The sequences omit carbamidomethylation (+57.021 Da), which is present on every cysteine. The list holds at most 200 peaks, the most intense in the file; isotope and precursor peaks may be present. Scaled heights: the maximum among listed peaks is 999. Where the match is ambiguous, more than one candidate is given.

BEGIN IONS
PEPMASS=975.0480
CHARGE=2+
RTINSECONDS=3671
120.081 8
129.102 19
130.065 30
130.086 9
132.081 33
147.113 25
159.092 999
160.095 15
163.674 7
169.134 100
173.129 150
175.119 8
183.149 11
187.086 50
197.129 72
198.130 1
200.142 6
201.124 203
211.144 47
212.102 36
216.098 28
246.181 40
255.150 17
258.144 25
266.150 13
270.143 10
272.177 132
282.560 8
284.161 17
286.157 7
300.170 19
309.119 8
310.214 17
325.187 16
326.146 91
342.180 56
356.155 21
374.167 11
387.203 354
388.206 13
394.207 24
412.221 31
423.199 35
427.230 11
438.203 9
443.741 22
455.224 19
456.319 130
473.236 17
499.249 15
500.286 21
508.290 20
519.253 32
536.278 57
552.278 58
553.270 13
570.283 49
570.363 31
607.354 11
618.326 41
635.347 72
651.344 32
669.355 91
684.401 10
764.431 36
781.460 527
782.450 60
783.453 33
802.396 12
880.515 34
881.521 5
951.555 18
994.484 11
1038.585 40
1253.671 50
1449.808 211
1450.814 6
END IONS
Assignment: TVWIPVSQSAVPNNPIVK (almost certain, 99%)
PTMs: none | Theoretical neutral mass: 1948.0782 Da | Precursor error: +1.7 ppm | Matched intensity: 81% | Backbone bonds with an ion: 13 of 17 | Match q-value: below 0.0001 | From protein: Ion-translocating oxidoreductase complex subunit C (rnfC, A0A0B7GX01) | Order not fixed by the main ion series: T1-V2, P5-V6, S7-Q8, P15-I16
Annotated peaks: y1 (147.113) | y2 (246.181) | y4 (456.319) | y5 (570.363) | y6 (684.401) | y7 (781.460) | y8 (880.515) | y9 (951.555) | y10 (1038.585) | y12 (1253.671) | y14 (1449.808) | b2 (201.124) | b3 (387.203) | b4 (500.286) | y1-H2O (129.102) | y1-NH3 (130.086) | y7-NH3 (764.431) | a2 (173.129) | int(PV-CO) (169.134) | int(IP-CO) (183.149) | int(PV) (197.129) | int(IP) (211.144) | int(PN) (212.102) | int(SQ) (216.098) | int(SAV) (258.144) | int(PVS-H2O) (266.150) | int(WI-CO) (272.177) | int(PVS) (284.161) | int(VW) (286.157) | int(WI) (300.170) | int(IPV) (310.214) | int(NPI) (325.187) | int(PNN) (326.146) | int(SQSA) (374.167) | int(PVSQ) (412.221) | int(PNNP) (423.199) | int(PVSQS) (499.249) | int(PNNPIV) (635.347) | imm. W (159.092) | imm. W isotope (160.095) | int(PV) isotope (198.130) | b3 isotope (388.206) | y8 isotope (881.521) | y14 isotope (1450.814)

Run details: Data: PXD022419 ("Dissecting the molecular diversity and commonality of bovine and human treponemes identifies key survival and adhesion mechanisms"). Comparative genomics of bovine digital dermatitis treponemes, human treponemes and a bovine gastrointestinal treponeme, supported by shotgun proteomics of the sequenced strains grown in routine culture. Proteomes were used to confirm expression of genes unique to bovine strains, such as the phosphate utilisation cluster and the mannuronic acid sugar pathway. The protease used was trypsin. Instrument of acquisition: Q Exactive.